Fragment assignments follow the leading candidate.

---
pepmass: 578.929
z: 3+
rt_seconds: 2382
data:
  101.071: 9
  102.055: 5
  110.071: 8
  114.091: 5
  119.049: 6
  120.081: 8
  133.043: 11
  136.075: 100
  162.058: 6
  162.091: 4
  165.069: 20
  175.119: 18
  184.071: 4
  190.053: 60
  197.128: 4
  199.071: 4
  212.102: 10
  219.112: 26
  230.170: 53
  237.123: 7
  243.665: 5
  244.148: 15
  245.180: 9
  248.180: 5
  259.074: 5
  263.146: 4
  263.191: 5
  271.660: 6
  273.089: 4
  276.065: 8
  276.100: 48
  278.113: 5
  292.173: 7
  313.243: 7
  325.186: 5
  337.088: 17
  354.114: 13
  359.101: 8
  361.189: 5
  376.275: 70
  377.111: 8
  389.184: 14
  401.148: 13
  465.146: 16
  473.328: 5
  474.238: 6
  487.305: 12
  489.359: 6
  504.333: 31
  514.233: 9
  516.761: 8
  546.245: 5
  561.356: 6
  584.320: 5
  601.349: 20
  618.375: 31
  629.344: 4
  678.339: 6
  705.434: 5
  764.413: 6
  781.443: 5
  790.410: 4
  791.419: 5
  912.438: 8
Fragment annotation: 376.275: y1 +K[+229.1629], 504.333: y2 +Q, 618.375: y3 +N, 781.443: y4 +Y, 190.053: b1 +[+42.0106]-M[+15.9949], 337.088: b2 +M[+15.9949], 465.146: b3 +Q, 487.305: y2-NH3, 601.349: y3-NH3, 764.413: y4-NH3, 273.089: b2-CH4SO, 401.148: b3-CH4SO, 514.233: b4-CH4SO, 162.058: a1, 276.065: internal C[+57.0215]D, 276.100: internal M[+15.9949]Q, 278.113: internal YN, 359.101: internal C[+57.0215]DT-H2O, 377.111: internal C[+57.0215]DT, 389.184: internal M[+15.9949]QI, 101.071: imm(Q), 133.043: imm(C(cam)), 136.075: imm(Y), 230.170: intact tag
What it could be:
1. [+42.0106]-M[+15.9949]M[+15.9949]QIC[+57.0215]DTYNQK[+229.1629] (0.99)
Calculated monoisotopic mass: 1733.7626 Da | Source protein: Mid1-interacting protein 1 (Mid1ip1, Q9CQ20) | Protein's organism: Mus musculus | Measured neutral mass: 1733.765 Da

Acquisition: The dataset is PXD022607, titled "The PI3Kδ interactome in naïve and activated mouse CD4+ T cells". Organism: Mus musculus. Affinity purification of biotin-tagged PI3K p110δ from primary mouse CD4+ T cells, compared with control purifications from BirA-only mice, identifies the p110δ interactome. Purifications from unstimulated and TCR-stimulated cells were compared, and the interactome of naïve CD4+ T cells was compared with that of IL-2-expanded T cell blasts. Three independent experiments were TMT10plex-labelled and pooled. Conditions of this sample: material: CD4+ T cell blasts; extract: streptavidin affinity purification; mixed: p110δ-AviTag vs control pull-down, unstimulated vs TCR-stimulated. Digestion enzyme: trypsin. The fragmentation method was HCD, and the measurements were made on Q Exactive Plus.